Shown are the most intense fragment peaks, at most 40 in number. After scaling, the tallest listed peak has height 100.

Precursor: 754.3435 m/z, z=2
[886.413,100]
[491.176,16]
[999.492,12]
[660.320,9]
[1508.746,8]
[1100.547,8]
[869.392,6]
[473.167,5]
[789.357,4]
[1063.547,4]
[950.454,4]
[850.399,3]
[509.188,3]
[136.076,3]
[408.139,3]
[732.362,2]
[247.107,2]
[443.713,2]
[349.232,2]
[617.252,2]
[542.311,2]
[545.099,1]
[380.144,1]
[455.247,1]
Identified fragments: y5 = 660.320; y6 = 789.357; y7 = 886.413; y7++ = 443.713; y8 = 999.492; y9 = 1100.547; b3 = 408.139; b4 = 509.188; y7-NH3 = 869.392; b4-H2O = 491.176; a3 = 380.144; imm(Y) = 136.076
Match: [Formyl]-SEYTLPEGNQWR
Confidence: low

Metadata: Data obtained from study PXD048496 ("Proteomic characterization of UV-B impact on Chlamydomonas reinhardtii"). The sample was sourced from Chlamydomonas reinhardtii. Enzyme used for proteolysis: trypsin. Spectra were acquired on Q Exactive HF.